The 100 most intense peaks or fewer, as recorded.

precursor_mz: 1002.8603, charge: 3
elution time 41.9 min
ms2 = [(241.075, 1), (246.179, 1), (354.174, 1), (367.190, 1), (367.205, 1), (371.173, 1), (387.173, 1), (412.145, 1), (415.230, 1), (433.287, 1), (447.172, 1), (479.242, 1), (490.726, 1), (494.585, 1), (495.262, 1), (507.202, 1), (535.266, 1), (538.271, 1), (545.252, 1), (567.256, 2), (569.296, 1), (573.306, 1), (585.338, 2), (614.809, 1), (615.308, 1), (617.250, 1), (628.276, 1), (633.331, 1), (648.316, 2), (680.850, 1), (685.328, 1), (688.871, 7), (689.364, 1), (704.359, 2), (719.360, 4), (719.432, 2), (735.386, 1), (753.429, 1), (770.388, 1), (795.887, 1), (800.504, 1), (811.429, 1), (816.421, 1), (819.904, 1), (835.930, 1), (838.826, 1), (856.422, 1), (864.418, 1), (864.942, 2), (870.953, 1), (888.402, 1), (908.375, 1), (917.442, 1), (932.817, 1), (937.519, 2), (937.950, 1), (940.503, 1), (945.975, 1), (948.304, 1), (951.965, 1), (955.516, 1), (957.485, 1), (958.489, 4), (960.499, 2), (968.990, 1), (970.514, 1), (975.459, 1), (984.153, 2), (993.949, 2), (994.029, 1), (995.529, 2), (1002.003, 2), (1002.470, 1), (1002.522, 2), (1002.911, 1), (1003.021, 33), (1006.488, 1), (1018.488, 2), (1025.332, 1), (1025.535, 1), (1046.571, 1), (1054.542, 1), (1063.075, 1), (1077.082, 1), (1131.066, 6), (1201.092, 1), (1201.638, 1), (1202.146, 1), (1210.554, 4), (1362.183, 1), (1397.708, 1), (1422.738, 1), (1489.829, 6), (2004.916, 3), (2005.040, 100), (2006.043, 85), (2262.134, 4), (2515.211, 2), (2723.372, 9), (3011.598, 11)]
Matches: {"VLAPIDHPDPAHLLMTGTGLTHLGSAESR": "90%"}
Monoisotopic mass: 3005.5393 Da | Share of listed intensity explained: 12% | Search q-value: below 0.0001 | Taxon: Caulobacter vibrioides | Neutral mass: 3005.559 Da | Residues the ladder does not order: V1-L2, P4-H7, P8-D9, P10-L13, M15-G17, L23-R29
Fragment assignments: y7 at 719.360, y8 at 856.422, y9 at 957.485, y9²⁺ at 479.242, y12²⁺ at 614.809, y22²⁺ at 1131.066, y26 at 2723.372, y26²⁺ at 1362.183, y27²⁺ at 1397.708, b9 at 958.489, b13²⁺ at 688.871, b14 at 1489.829, b18²⁺ at 940.503, b19²⁺ at 968.990, b20²⁺ at 1025.535, y14-NH3²⁺ at 685.328, y12²⁺ iso1 at 615.308

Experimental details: The sample comes from Caulobacter vibrioides NA1000. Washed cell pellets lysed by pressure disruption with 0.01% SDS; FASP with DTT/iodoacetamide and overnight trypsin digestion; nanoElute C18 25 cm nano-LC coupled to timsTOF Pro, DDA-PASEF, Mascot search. Sample conditions: strain: NA1000; material: whole cells. The proteins had been digested by trypsin. Instrument for these spectra: timsTOF Pro.